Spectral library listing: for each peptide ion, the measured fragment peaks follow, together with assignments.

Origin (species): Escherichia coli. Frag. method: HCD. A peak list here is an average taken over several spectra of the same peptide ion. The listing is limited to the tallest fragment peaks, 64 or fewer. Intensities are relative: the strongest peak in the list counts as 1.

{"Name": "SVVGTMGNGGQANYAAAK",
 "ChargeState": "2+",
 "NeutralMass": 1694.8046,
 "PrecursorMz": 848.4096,
 "mz_array": [120.08, 129.10, 130.09, 136.08, 147.11, 159.11, 175.12, 187.11, 201.12, 218.15, 229.12, 229.15, 240.13, 241.08, 243.11, 244.13, 244.17, 248.16, 258.14, 289.19, 303.18, 360.22, 369.14, 426.24, 478.16, 483.18, 523.29, 611.24, 611.33, 687.40, 708.37, 716.38, 725.38, 740.29, 950.47, 1121.53],
 "intensity_array": [0.16, 0.28, 0.11, 0.06, 0.20, 0.53, 0.14, 0.70, 0.24, 0.22, 0.18, 0.21, 0.14, 0.13, 0.13, 0.38, 0.08, 0.18, 0.10, 0.27, 0.48, 0.15, 0.33, 0.12, 0.44, 0.27, 0.12, 0.46, 0.39, 0.14, 0.33, 0.25, 1.00, 0.36, 0.38, 0.51],
 "assignment": ["", "y1-H2O", "y1-NH3", "Imm-Y", "y1", "a2", "", "b2", "y2-NH3", "y2", "", "", "int(VGT-H2O)", "", "int(GGQ)", "", "", "", "int(VGT)", "y3", "", "y4", "", "b5-H2O", "", "", "y5", "", "", "", "y7", "", "", "", "y10", "y12"]}
Estimated probability: 99%

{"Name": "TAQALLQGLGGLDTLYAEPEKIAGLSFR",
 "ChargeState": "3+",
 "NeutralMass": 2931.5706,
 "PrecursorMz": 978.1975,
 "mz_array": [268.17, 271.14, 283.14, 299.14, 301.15, 313.19, 339.20, 343.16, 344.19, 354.18, 372.19, 379.20, 381.25, 384.23, 409.22, 414.24, 440.25, 450.24, 452.29, 457.28, 467.26, 468.26, 485.27, 559.33, 563.32, 570.36, 579.33, 580.35, 598.36, 650.37, 725.35, 740.90, 763.45, 783.44, 797.44, 820.43, 847.96, 905.48, 915.17, 943.51, 962.02, 962.52, 990.53, 1019.04, 1075.58, 1090.56, 1104.10, 1117.64, 1150.61, 1159.14, 1159.62, 1161.10, 1168.13, 1207.15, 1224.67, 1246.68, 1281.21, 1316.73, 1317.72, 1480.79, 1593.87, 1694.92, 1809.95, 2038.08],
 "intensity_array": [0.06, 0.09, 0.06, 0.07, 0.40, 0.15, 0.11, 0.05, 0.04, 0.16, 0.57, 0.05, 0.05, 0.05, 0.10, 0.04, 0.13, 0.07, 0.05, 0.14, 0.23, 0.08, 0.43, 0.08, 0.06, 0.05, 0.13, 0.17, 0.21, 0.23, 0.06, 0.08, 0.14, 0.10, 0.05, 0.07, 0.16, 0.12, 0.06, 0.16, 0.06, 0.08, 0.24, 0.70, 0.22, 0.07, 0.95, 1.00, 0.06, 0.18, 0.63, 0.10, 0.41, 0.07, 0.58, 0.37, 0.19, 0.15, 0.66, 0.56, 0.16, 0.17, 0.14, 0.08],
 "assignment": ["", "int(AQA)", "b3-H2O", "", "b3", "int(QAL)", "", "int(GGLD)", "a4", "b4-H2O", "b4", "", "", "int(AQAL)", "y3", "", "", "", "", "a5", "b5-H2O", "", "b5", "y10++", "", "a6", "y5", "b6-H2O", "b6", "y6", "", "y13++", "y7", "b8", "y14++", "", "y15++", "y16++", "", "", "y17++", "y17++ 13C", "y18++", "y19++", "y20++", "", "y21++", "y10", "", "", "y22-NH3++", "", "y22++", "", "y23++", "y11", "y24++", "y25++", "y12", "y13", "y14", "y15", "y16", ""]}
Estimated probability: 99%

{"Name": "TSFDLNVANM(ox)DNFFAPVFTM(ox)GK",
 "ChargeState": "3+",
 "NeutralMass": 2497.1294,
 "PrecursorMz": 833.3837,
 "mz_array": [120.08, 147.11, 161.09, 169.10, 169.13, 186.12, 189.09, 191.12, 197.13, 204.13, 214.12, 234.12, 262.09, 263.07, 287.17, 304.40, 304.44, 318.14, 321.16, 333.12, 344.20, 350.13, 351.17, 369.22, 376.19, 388.22, 398.21, 433.17, 433.72, 451.18, 452.22, 490.23, 491.16, 535.29, 536.28, 545.17, 546.25, 562.20, 564.26, 581.27, 599.29, 638.22, 660.31, 678.31, 692.23, 698.35, 709.26, 731.41, 742.34, 743.82, 759.37, 760.35, 777.38, 795.41, 802.45, 808.34, 848.42, 866.44, 949.52, 1013.52, 1014.53, 1096.57, 1160.59, 1485.63],
 "intensity_array": [0.96, 0.03, 0.16, 0.04, 0.18, 0.03, 0.21, 0.03, 0.15, 0.04, 0.04, 0.04, 0.04, 0.03, 0.04, 0.08, 0.04, 0.14, 0.04, 0.03, 0.08, 0.10, 0.18, 0.04, 0.03, 0.11, 0.55, 0.05, 0.03, 0.24, 0.21, 0.04, 0.04, 0.16, 0.04, 0.04, 0.08, 0.07, 0.10, 0.03, 0.40, 0.08, 0.04, 0.10, 0.04, 0.11, 0.17, 0.58, 0.03, 0.03, 0.04, 0.08, 0.20, 1.00, 0.25, 0.03, 0.04, 0.47, 0.16, 0.31, 0.13, 0.03, 0.04, 0.04],
 "assignment": ["Imm-F", "y1", "a2", "int(AP)", "int(PV-CO)", "y2-H2O", "b2", "", "int(PV)", "y2", "int(NV)", "", "int(NM(ox))", "int(M(ox)D)", "y3-CH4SO", "", "", "b3-H2O", "", "int(ANM(ox))", "int(PVF)", "int(SFD)", "y3", "", "int(FDL)", "y4-CH4SO", "y7++", "b4-H2O", "y8++", "b4", "y4", "int(FDLN)", "int(NM(ox)DN)", "y5-CH4SO", "a5", "", "b5-H2O", "", "b5", "y5-H2O", "y5", "", "b6-H2O", "b6", "", "y6", "", "y7-CH4SO", "", "", "b7-H2O", "b7-NH3", "b7", "y7", "y8-CH4SO", "", "b8", "y8", "y9-CH4SO", "y9", "y9 13C", "y10-CH4SO", "y10", "b13"]}
Estimated probability: 99%

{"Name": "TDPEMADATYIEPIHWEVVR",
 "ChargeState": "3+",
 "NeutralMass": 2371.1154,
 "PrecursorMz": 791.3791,
 "mz_array": [171.08, 175.12, 183.15, 187.11, 189.09, 199.11, 201.12, 215.10, 217.08, 228.11, 229.12, 249.16, 265.12, 270.11, 288.12, 312.16, 318.11, 318.14, 328.19, 341.14, 342.13, 358.14, 359.15, 373.26, 413.22, 429.18, 433.17, 443.18, 498.20, 502.30, 518.29, 573.81, 582.81, 592.33, 615.24, 639.35, 688.38, 698.28, 713.35, 716.29, 719.35, 720.88, 736.90, 771.41, 806.93, 825.44, 861.33, 864.44, 879.35, 899.96, 916.48, 938.52, 965.48, 1030.00, 1035.57, 1078.53, 1146.60, 1152.58, 1153.58, 1164.61, 1183.64, 1277.70, 1440.76, 1541.81],
 "intensity_array": [0.12, 0.12, 0.04, 0.06, 0.12, 0.35, 0.06, 0.11, 0.11, 0.05, 0.05, 0.04, 0.05, 0.05, 0.05, 0.05, 0.05, 0.04, 0.13, 0.05, 0.06, 0.20, 0.06, 0.05, 0.18, 0.08, 0.07, 0.07, 0.05, 0.10, 0.24, 0.13, 0.06, 0.20, 0.05, 0.08, 0.27, 0.08, 0.04, 0.05, 0.23, 0.14, 0.06, 0.14, 0.14, 0.27, 0.07, 0.16, 0.09, 0.19, 0.10, 0.07, 0.22, 0.11, 1.00, 0.08, 0.05, 0.05, 0.06, 0.51, 0.32, 0.32, 0.18, 0.09],
 "assignment": ["", "y1", "", "", "a2", "", "int(EV-CO)", "", "b2", "", "int(EV)", "", "int(TY)", "int(DAT-H2O)", "int(DAT)", "", "int(MAD)", "", "int(EVV)", "", "int(DPE)", "int(PEM)", "int(ADAT)", "y3", "y6++", "int(PEMA)", "", "b4", "", "y4", "y8++", "y9-H2O++", "y9++", "", "int(PEMADA)", "y10++", "y5", "", "", "", "y18+++", "y11++", "", "y12++", "y13++", "y6", "", "y14++", "", "y15++", "", "y7", "y16++", "y17++", "y8", "y18++", "y9-H2O", "", "", "y9", "", "y10", "y11", "y12"]}
Estimated probability: 99%

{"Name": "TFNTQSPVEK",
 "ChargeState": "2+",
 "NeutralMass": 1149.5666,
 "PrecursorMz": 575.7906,
 "mz_array": [101.07, 102.06, 104.05, 110.07, 120.08, 129.10, 130.09, 136.08, 147.11, 166.06, 169.13, 175.09, 175.12, 176.11, 177.10, 188.10, 197.13, 198.09, 203.12, 221.10, 221.13, 223.16, 240.13, 249.10, 249.12, 251.15, 258.14, 262.12, 267.11, 276.16, 326.17, 363.17, 431.19, 472.28, 559.31, 670.34, 687.37, 788.42, 884.45, 885.43, 901.45, 902.46],
 "intensity_array": [0.12, 0.03, 0.03, 0.27, 0.22, 0.14, 0.07, 0.06, 0.12, 0.04, 0.11, 0.04, 0.15, 0.05, 0.04, 0.02, 0.21, 0.02, 0.02, 0.13, 1.00, 0.05, 0.03, 0.41, 0.15, 0.07, 0.07, 0.03, 0.66, 0.08, 0.04, 0.02, 0.02, 0.25, 0.15, 0.04, 0.04, 0.08, 0.03, 0.06, 0.04, 0.18],
 "assignment": ["Imm-Q", "Imm-E", "", "", "Imm-F", "y1-H2O", "y1-NH3", "", "y1", "", "int(PV-CO)", "", "", "", "", "", "int(PV)", "", "", "", "a2", "", "", "", "b2", "", "y2-H2O", "int(FN)", "", "y2", "int(PVE)", "b3", "int(NTQS)", "y4", "y5", "y6-NH3", "y6", "y7", "y8-H2O", "y8-NH3", "", "y8"]}
Estimated probability: 99%